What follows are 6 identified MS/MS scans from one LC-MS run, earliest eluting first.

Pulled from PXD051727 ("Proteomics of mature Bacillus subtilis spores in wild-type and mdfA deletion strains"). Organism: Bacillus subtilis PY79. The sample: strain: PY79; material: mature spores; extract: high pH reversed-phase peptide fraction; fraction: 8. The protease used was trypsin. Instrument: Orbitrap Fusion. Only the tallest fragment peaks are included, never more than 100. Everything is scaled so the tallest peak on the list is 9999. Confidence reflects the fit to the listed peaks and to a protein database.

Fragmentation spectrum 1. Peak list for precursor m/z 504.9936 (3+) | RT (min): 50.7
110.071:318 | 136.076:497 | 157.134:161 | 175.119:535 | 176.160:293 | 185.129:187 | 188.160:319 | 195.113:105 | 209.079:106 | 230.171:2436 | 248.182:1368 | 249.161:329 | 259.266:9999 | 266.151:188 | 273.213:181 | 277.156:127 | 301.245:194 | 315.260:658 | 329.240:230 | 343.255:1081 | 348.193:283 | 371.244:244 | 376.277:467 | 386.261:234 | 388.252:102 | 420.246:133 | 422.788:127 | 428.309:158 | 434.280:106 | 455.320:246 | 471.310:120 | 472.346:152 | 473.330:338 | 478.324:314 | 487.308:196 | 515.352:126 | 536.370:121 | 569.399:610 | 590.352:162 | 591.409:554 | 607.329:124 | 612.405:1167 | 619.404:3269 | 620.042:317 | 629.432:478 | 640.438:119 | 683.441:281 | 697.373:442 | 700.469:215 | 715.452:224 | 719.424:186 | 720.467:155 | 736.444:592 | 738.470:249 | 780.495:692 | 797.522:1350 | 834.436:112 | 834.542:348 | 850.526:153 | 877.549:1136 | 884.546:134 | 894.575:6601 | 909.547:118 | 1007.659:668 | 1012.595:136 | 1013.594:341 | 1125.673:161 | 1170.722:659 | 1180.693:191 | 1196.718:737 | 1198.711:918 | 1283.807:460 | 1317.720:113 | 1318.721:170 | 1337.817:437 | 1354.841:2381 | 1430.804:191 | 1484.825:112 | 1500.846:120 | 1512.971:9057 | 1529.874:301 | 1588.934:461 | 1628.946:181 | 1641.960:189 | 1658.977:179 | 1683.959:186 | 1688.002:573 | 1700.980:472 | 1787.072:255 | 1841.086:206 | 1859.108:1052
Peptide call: (+229.16)-LYIPPAPK(+229.16)R
Chance of being right: 99%
Molecular formula: C67[13C]8H123N15[15N]2O15
Monoisotopic mass: 1511.9594 Da
Residues whose order the peaks leave open: P7-K8
Matched peaks: 136.076 [imm Y] | 175.119 [y1] | 230.171 [whole tag] | 266.151 [internal PPA] | 315.260 [a1] | 343.255 [b1] | 478.324 [a2] | 515.352 [y2-NH3] | 591.409 [a3] | 612.405 [y3-NH3] | 619.404 [b3] | 629.432 [y3] | 683.441 [y4-NH3] | 700.469 [y4] | 720.467 [internal PPAPK(+229.16)] | 780.495 [y5-NH3] | 797.522 [y5] | 877.549 [y6-NH3] | 884.546 [b6] | 894.575 [y6] | 1007.659 [y7] | 1170.722 [y8] | 1512.971 [parent]

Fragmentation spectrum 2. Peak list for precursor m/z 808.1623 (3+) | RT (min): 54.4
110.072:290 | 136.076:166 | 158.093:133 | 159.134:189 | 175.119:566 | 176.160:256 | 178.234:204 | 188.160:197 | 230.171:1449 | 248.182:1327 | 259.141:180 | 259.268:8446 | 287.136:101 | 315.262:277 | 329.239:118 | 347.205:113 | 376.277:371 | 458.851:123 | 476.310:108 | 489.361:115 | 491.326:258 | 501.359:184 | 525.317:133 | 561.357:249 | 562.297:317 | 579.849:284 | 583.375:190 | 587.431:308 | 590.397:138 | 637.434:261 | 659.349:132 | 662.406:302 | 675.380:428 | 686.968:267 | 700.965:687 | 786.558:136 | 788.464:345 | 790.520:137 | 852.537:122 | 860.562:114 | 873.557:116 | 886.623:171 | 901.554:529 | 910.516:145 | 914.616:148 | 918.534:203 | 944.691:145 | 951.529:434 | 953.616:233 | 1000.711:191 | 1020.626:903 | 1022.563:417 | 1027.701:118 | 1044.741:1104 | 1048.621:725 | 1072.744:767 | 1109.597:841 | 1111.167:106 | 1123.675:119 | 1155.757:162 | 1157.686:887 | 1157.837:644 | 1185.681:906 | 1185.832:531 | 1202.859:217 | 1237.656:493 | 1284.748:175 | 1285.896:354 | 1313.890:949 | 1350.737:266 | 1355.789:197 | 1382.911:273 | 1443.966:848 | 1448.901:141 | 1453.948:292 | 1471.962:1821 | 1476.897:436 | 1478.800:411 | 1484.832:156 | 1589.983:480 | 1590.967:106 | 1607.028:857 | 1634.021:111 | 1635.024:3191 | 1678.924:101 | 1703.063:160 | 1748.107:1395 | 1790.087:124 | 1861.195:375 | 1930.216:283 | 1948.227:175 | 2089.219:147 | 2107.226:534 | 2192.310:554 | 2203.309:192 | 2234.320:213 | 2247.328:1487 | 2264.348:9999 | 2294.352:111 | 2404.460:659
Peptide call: (+229.16)-K(+229.16)K(+229.16)GALQSAYLLSQATR
Chance of being right: 99%
Molecular formula: C100[13C]12H191N26[15N]3O29
Monoisotopic mass: 2421.4676 Da
Source protein: Protein-glutamine gamma-glutamyltransferase (tgl, P40746)
Residues whose order the peaks leave open: A14-T15
Matched peaks: 136.076 [imm Y] | 158.093 [y1-NH3] | 175.119 [y1] | 230.171 [whole tag] | 259.141 [y2-NH3] | 287.136 [internal QSA] | 347.205 [y3] | 501.359 [b3++] | 562.297 [y5] | 587.431 [b1] | 675.380 [y6] | 700.965 [b7++] | 788.464 [y7] | 918.534 [y15++] | 944.691 [b2] | 951.529 [y8] | 1022.563 [y9] | 1072.744 [b4] | 1109.597 [y10] | 1157.837 [a5] | 1185.832 [b5] | 1237.656 [y11] | 1285.896 [a6] | 1313.890 [b6] | 1350.737 [y12] | 1382.911 [b7-H2O] | 1443.966 [a8] | 1453.948 [b8-H2O] | 1471.962 [b8] | 1478.800 [y14] | 1607.028 [a9] | 1635.024 [b9] | 1748.107 [b10] | 1861.195 [b11] | 1930.216 [b12-H2O] | 1948.227 [b12]

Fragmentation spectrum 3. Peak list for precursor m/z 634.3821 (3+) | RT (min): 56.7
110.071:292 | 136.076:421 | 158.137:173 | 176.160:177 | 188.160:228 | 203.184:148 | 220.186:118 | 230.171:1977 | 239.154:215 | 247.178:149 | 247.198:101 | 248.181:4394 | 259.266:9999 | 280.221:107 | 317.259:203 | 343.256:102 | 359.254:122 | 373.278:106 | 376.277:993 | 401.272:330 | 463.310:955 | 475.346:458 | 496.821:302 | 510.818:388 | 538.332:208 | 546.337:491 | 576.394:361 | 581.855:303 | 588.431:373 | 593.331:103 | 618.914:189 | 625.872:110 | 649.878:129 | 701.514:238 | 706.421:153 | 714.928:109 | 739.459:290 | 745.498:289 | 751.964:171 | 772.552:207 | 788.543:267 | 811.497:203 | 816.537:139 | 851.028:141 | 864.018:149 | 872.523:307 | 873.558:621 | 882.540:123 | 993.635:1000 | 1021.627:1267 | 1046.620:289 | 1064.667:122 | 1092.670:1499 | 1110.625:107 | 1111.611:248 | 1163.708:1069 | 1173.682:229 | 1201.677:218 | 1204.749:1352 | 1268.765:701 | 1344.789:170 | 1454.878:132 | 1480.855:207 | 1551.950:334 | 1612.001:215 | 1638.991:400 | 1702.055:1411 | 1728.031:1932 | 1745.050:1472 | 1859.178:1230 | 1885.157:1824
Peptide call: (+229.16)-K(+229.16)ASAGFAAYISK(+229.16)
Chance of being right: 90%
Molecular formula: C80[13C]12H148N17[15N]3O22
Monoisotopic mass: 1900.1391 Da
Source protein: Phosphoglucomutase (pgcA, P18159)
Residues whose order the peaks leave open: K1-S3
Matched peaks: 136.076 [imm Y] | 230.171 [whole tag] | 359.254 [y1-NH3] | 376.277 [y1] | 463.310 [y2] | 510.818 [b6++] | 546.337 [b7++] | 576.394 [y3] | 581.855 [b8++] | 739.459 [y4] | 745.498 [b3] | 788.543 [a4] | 816.537 [b4] | 873.558 [b5]

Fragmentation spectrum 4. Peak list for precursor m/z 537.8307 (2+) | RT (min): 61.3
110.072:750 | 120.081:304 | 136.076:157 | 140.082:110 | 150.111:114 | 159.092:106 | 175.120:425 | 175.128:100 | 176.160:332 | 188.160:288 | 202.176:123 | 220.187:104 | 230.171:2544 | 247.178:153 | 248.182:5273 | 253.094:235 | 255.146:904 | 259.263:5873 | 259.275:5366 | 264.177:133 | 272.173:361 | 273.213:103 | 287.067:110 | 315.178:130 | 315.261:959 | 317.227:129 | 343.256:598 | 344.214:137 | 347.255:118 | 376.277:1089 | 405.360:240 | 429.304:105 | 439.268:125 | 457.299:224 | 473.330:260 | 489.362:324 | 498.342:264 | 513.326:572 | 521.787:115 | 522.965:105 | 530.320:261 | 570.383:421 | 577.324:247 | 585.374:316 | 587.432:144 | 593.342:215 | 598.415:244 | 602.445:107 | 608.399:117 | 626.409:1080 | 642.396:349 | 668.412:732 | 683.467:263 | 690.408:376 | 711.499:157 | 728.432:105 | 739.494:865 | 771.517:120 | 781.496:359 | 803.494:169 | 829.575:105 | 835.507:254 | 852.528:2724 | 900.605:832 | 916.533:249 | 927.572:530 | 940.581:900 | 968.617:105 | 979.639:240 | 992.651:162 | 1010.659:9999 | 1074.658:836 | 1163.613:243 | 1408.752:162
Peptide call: (+229.16)-LM(+15.99)SLLPR
Chance of being right: 90%
Molecular formula: C45[13C]4H88N11[15N]O12S
Monoisotopic mass: 1073.6470 Da
Source protein: Uncharacterized protein YxjI (yxjI, P94352)
Residues whose order the peaks leave open: none
Matched peaks: 175.120 [y1] | 230.171 [whole tag] | 255.146 [y2-NH3] | 272.173 [y2] | 315.261 [a1] | 343.256 [b1] | 498.342 [y4] | 513.326 [b3-CH4SO] | 577.324 [b3] | 585.374 [y5] | 626.409 [b4-CH4SO] | 668.412 [y6-CH4SO] | 690.408 [b4] | 739.494 [b5-CH4SO] | 803.494 [b5] | 1074.658 [parent]

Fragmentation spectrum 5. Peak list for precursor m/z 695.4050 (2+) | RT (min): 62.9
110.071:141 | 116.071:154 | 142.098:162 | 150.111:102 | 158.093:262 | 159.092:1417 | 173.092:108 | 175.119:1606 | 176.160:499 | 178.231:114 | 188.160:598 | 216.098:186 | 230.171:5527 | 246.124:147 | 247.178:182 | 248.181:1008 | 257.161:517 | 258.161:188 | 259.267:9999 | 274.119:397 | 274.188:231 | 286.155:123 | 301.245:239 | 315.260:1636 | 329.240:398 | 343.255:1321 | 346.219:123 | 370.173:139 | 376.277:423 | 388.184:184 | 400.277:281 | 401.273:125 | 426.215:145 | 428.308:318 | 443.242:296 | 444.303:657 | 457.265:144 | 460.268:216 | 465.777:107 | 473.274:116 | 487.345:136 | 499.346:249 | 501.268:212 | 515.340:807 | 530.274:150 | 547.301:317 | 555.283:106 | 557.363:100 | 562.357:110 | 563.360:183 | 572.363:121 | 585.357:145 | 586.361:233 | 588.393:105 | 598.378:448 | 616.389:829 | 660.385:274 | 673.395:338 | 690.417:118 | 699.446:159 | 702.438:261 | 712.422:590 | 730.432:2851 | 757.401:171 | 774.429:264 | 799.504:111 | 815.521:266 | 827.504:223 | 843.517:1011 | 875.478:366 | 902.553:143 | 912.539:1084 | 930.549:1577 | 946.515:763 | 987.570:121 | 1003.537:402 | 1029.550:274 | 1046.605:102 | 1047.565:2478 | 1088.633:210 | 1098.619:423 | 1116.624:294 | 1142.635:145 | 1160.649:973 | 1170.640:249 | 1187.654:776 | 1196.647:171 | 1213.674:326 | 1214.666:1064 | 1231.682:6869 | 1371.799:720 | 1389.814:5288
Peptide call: (+229.16)-ITATNISWVR
Chance of being right: 99%
Molecular formula: C60[13C]4H105N16[15N]O17
Monoisotopic mass: 1388.7979 Da
Source protein: tRNA-specific 2-thiouridylase MnmA (mnmA, O35020)
Residues whose order the peaks leave open: none
Matched peaks: 158.093 [y1-NH3] | 159.092 [imm W] | 175.119 [y1] | 230.171 [whole tag] | 257.161 [y2-NH3] | 274.188 [y2] | 315.260 [a1] | 343.255 [b1] | 388.184 [internal TATN] | 443.242 [y3-NH3] | 444.303 [b2] | 460.268 [y3] | 487.345 [a3] | 515.340 [b3] | 530.274 [y4-NH3] | 547.301 [y4] | 588.393 [a4] | 598.378 [b4-H2O] | 616.389 [b4] | 660.385 [y5] | 702.438 [a5] | 712.422 [b5-H2O] | 730.432 [b5] | 757.401 [y6-NH3] | 774.429 [y6] | 815.521 [a6] | 843.517 [b6] | 875.478 [y7] | 902.553 [a7] | 912.539 [b7-H2O] | 930.549 [b7] | 946.515 [y8] | 1029.550 [y9-H2O] | 1047.565 [y9] | 1088.633 [a8] | 1098.619 [b8-H2O] | 1116.624 [b8] | 1389.814 [parent]

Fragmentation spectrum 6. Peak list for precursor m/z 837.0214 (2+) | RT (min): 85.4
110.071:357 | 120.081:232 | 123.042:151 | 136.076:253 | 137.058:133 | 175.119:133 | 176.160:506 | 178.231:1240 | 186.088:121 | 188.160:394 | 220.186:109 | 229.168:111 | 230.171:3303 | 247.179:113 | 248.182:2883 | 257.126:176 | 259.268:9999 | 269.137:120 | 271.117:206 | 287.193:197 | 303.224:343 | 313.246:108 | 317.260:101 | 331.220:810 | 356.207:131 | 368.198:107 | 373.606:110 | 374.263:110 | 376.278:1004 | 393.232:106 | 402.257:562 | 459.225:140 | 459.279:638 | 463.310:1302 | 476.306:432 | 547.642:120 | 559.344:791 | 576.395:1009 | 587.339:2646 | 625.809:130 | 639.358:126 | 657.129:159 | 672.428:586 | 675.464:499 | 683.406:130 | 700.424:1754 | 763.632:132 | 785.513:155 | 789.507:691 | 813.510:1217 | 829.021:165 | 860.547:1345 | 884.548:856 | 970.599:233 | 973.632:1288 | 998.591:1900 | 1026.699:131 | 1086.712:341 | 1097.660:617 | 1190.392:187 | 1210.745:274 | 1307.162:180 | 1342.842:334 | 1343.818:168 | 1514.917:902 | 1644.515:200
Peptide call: (+229.16)-TAGQILANVLSK(+229.16)
Chance of being right: 99%
Molecular formula: C69[13C]8H135N17[15N]2O21
Monoisotopic mass: 1672.0289 Da
Source protein: Dipicolinate synthase subunit A (dpaA, Q04809)
Residues whose order the peaks leave open: none
Matched peaks: 186.088 [internal GQ] | 230.171 [whole tag] | 257.126 [internal AGQ] | 303.224 [a1] | 331.220 [b1] | 374.263 [a2] | 376.278 [y1] | 402.257 [b2] | 459.279 [b3] | 463.310 [y2] | 559.344 [a4] | 576.395 [y3] | 587.339 [b4] | 672.428 [a5] | 675.464 [y4] | 700.424 [b5] | 785.513 [a6] | 789.507 [y5] | 813.510 [b6] | 860.547 [y6] | 884.548 [b7] | 970.599 [a8] | 973.632 [y7] | 998.591 [b8] | 1086.712 [y8] | 1097.660 [b9] | 1210.745 [b10] | 1342.842 [y11]